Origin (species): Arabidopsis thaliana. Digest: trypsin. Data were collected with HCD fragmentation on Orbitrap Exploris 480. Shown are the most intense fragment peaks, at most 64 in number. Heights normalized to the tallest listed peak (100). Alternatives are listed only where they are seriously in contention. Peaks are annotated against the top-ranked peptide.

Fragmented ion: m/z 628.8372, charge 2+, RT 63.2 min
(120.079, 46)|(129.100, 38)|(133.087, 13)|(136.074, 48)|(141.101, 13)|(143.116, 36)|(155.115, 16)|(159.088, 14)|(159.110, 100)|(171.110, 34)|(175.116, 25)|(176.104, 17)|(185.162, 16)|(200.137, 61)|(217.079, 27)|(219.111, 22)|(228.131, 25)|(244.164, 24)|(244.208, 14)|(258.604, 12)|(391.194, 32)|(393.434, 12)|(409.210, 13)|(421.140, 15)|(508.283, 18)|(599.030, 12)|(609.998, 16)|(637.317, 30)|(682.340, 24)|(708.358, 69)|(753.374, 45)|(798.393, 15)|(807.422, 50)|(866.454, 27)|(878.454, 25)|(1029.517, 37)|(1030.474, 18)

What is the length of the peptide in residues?
Number of residues: 11.

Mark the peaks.
175.116 [y1] | 682.340 [y6] | 753.374 [y7] | 866.454 [y8] | 1029.517 [y9] | 228.131 [b2] | 391.194 [b3] | 200.137 [a2] | 136.074 [immonium Y]

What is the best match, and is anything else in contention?
- NLYLASLSYGR, probability 99%